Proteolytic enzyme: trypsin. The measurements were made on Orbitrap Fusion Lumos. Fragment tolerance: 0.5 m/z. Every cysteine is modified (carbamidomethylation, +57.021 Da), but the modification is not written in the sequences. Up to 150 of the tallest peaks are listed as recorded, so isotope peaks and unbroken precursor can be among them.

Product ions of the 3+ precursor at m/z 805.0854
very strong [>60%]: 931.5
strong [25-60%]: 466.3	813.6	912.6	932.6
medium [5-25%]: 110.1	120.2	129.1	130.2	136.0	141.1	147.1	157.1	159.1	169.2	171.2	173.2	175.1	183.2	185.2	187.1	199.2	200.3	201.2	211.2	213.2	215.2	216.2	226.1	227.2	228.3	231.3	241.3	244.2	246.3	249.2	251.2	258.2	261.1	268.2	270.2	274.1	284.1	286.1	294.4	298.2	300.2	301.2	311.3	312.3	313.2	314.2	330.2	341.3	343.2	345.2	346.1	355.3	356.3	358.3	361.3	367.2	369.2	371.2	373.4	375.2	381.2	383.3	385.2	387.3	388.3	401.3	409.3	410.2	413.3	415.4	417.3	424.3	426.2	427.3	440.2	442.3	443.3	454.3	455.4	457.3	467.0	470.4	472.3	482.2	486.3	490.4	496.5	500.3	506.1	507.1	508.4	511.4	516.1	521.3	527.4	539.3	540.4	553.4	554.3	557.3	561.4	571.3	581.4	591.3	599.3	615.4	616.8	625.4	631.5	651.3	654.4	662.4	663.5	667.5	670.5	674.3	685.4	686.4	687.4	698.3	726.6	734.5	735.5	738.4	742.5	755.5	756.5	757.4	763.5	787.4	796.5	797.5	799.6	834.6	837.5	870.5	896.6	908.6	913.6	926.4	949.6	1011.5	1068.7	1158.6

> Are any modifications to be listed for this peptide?
Modifications to report: none.

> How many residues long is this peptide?
Peptide length = 26 residues.

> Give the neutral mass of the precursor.
With 1.00728 as the proton mass, (m/z − 1.00728) × 3 = 2412.234 Da.

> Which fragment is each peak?
147.1: y1 +K
246.3: y2 +V
361.3: y3 +D
490.4: y4 +E
591.3: y5 +T
662.4: y6 +A
763.5: y7 +T
834.6: y8 +A
931.5: y9 +P
466.3: y9^2
1158.6: y12 +GGL
735.5: y15^2 +PLT
187.1: b2 +GE
286.1: b3 +V
387.3: b4 +T
500.3: b5 +L
571.3: b6 +A
129.1: y1-H2O
268.2: b3-H2O
369.2: b4-H2O
553.4: b6-H2O
159.1: a2
258.2: a3
472.3: y4-H2O or a5
685.4: b8 or b16^2
554.3: b6-H2O isotope
932.6: y9 isotope

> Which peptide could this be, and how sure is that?
GEVTLAGGATSPLTGGLPATATEDVK
Conf.: 99%
Other contenders: none

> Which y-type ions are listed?
y1, y2, y3, y4, y5, y6, y7, y8, y9, y12 and y15.

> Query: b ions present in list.
b2, b3, b4, b5 and b6.